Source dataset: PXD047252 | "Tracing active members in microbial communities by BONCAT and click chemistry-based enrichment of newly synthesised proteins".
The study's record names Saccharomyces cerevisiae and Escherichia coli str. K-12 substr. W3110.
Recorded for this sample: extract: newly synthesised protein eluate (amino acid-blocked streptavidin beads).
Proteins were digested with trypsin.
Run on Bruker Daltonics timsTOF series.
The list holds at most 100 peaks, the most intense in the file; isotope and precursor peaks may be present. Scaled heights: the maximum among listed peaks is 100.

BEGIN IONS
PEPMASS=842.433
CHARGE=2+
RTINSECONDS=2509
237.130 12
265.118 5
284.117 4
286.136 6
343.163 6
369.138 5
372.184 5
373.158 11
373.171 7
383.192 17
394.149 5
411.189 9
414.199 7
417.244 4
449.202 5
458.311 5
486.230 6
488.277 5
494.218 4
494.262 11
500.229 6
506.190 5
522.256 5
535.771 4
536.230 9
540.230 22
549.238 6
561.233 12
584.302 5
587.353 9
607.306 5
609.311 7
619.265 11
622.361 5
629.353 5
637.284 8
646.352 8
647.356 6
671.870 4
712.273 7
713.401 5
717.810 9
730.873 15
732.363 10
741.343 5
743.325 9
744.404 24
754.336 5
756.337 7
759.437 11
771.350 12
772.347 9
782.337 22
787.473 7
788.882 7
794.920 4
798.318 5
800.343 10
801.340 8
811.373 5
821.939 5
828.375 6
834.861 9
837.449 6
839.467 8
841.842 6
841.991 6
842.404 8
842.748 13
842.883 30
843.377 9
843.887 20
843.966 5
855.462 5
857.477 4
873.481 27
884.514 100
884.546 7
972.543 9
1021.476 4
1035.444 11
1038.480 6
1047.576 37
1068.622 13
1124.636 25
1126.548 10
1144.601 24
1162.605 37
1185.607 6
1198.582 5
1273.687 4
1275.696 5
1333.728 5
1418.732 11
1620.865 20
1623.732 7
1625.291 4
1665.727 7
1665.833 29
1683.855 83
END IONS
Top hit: TYSGLDYPSLEAVIR (99%)
Modifications: none | Molecular formula: C76H118N18O25 | Monoisotopic mass: 1682.8516 Da | Explained intensity: 37% | Cleavages seen: 8 of 14 | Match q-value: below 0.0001 | Neutral mass: 1682.851 Da | Order not shown by the fragments: T1-Y2, S3-G4, S9-L10, A12-R15
Peak annotations: 458.31 -> y4; 587.35 -> y5; 787.47 -> y7; 884.51 -> y8; 1047.58 -> y9; 1162.61 -> y10; 1275.70 -> y11; 265.12 -> b2; 522.26 -> b5; 637.28 -> b6; 800.34 -> b7; 1144.60 -> y10-H2O; 629.35 -> y11-H2O(2+); 619.27 -> b6-H2O; 782.34 -> b7-H2O; 494.26 -> a5; 772.35 -> a7; 1683.86 -> prec; 373.17 -> internal-SGLD; 449.20 -> internal-GLDY; 801.34 -> b7 13C
Probable co-eluting peptide: NDIAM[+15.9949]GPLINAAALER (2+, m/z 842.93): 343.16 -> b3; 414.20 -> b4; 417.24 -> y3; 561.23 -> b5; 744.40 -> y7; 1124.64 -> y11